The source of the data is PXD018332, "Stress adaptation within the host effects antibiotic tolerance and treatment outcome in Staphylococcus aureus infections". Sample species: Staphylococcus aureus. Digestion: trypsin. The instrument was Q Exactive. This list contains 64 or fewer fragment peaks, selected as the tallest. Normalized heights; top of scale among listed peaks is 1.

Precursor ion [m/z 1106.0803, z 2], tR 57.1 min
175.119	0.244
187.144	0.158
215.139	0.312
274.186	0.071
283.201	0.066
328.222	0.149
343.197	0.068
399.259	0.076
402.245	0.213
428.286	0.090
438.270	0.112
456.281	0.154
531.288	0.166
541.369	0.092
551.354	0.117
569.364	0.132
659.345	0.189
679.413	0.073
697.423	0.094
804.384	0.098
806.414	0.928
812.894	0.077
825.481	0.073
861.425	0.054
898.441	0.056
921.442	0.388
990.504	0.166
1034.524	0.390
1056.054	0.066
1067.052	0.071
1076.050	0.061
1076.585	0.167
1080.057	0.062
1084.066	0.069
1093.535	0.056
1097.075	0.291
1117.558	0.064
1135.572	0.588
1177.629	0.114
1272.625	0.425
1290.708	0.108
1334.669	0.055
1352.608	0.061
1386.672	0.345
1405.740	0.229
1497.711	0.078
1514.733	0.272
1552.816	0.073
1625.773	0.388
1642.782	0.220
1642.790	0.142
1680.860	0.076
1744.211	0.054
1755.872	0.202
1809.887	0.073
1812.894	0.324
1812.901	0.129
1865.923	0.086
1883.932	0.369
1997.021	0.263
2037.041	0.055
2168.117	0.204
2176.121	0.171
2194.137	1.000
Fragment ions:
y1	175.119
y2	274.186
y3	402.245
y4	531.288
y5	659.345
y6	806.414
y7	921.442
y8	1034.524
y9	1135.572
y10	1272.625
y11	1386.672
y12	1514.733
y13	1642.790
y14	1755.872
y15	1812.901
y16	1883.932
y17	1997.021
b2	215.139
b3	328.222
b4	399.259
b5	456.281
b6	569.364
b7	697.423
b8	825.481
b10	1076.585
b11	1177.629
b12	1290.708
b13	1405.740
b14	1552.816
b15	1680.860
b18	2037.041
y9-H2O	1117.558
y12-NH3	1497.711
y13-NH3	1625.773
y13-H2O++	812.894
y15-NH3++	898.441
y16-H2O	1865.923
y17-NH3++	990.504
b5-H2O	438.270
b6-H2O	551.354
b7-H2O	679.413
a2	187.144
a5	428.286
a6	541.369
parent-H2O++	1097.075
Hits: {"TLLAGLQQNHTLDFQEQVR": "very high"}
Modifications: none
Monoisotopic mass: 2210.1444 Da
Precursor mass error: +0.8 ppm
Intensity explained: 76%
Protein match: Uncharacterized protein SAV0968 (SAV0968, Q99VC2)
Species: Staphylococcus aureus
Measured neutral mass: 2210.146 Da